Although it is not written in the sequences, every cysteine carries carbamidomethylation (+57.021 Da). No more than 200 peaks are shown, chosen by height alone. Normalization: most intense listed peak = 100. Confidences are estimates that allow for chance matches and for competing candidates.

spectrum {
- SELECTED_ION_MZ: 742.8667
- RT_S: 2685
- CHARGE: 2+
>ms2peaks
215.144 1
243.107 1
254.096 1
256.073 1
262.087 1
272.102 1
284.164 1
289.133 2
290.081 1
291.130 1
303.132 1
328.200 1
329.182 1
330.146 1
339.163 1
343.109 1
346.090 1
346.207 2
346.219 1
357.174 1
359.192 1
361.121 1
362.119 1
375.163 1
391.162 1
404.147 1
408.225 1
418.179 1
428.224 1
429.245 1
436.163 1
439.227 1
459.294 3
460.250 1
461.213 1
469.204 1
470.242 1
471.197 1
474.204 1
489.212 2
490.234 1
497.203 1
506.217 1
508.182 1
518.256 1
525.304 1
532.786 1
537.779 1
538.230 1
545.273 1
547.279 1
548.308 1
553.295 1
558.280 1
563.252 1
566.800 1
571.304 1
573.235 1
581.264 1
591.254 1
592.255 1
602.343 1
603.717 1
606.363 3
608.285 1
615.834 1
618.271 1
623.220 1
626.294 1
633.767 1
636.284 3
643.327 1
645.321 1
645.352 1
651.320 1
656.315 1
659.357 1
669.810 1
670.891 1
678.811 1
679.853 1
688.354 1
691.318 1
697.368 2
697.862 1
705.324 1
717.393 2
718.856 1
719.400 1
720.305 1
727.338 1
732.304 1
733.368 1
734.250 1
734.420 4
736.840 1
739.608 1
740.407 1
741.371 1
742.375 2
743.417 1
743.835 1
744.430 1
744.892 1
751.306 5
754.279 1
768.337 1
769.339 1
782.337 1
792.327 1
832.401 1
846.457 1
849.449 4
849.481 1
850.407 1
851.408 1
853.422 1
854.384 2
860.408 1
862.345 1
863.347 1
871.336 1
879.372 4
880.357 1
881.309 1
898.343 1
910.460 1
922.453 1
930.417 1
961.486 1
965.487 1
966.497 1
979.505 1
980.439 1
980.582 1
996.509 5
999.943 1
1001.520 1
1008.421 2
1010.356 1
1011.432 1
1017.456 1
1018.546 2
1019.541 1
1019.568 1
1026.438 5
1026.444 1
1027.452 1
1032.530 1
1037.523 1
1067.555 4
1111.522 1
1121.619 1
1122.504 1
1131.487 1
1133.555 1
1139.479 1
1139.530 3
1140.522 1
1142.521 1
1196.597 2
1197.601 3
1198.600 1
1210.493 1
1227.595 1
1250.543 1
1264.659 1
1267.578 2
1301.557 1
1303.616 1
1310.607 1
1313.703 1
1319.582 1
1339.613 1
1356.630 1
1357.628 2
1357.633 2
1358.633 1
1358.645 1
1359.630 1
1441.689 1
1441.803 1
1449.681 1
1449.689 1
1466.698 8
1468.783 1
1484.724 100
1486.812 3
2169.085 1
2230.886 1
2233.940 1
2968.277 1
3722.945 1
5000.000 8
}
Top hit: KCEAFDQFLQAK
Confidence: high
Close rivals: none
Mods: only the fixed ones
Theoretical neutral mass: 1483.7129 Da
Precursor error: +4.0 ppm
Share of listed intensity explained: 65%
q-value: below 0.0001
Order not fixed by the main ion series: none
Annotation: 346.207: y3, 459.294: y4, 606.363: y5, 734.420: y6, 849.449: y7, 996.509: y8, 1067.555: y9, 1196.597: y10, 1356.630: y11, 678.811: y11++, 289.133: b2, 418.179: b3, 489.212: b4, 636.284: b5, 751.306: b6, 879.372: b7, 1026.438: b8, 1139.530: b9, 1267.578: b10, 669.810: b11++, 328.200: y3-H2O, 329.182: y3-NH3, 717.393: y6-NH3, 979.505: y8-NH3, 1339.613: y11-NH3, 272.102: b2-NH3, 471.197: b4-H2O, 618.271: b5-H2O, 862.345: b7-NH3, 1008.421: b8-H2O, 1122.504: b9-NH3, 1250.543: b10-NH3, 608.285: a5, 1111.522: a9, 1484.724: parent, 343.109: int. CEA-H2O, 361.121: int. CEA, 391.162: int. FDQ, 538.230: int. FDQF, 863.347: b7-NH3 13C, 1197.601: y10 13C, 1198.600: y10 13C2, 1357.628: y11 13C, 1357.633: y11 13C, 1358.633: y11 13C2, 1358.645: y11 13C2, 1359.630: y11 13C3

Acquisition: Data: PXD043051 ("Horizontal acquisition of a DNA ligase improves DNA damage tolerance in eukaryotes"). In terms of species, the sample is from Adineta vaga. Digestion protease: trypsin. Spectra were acquired on timsTOF Pro.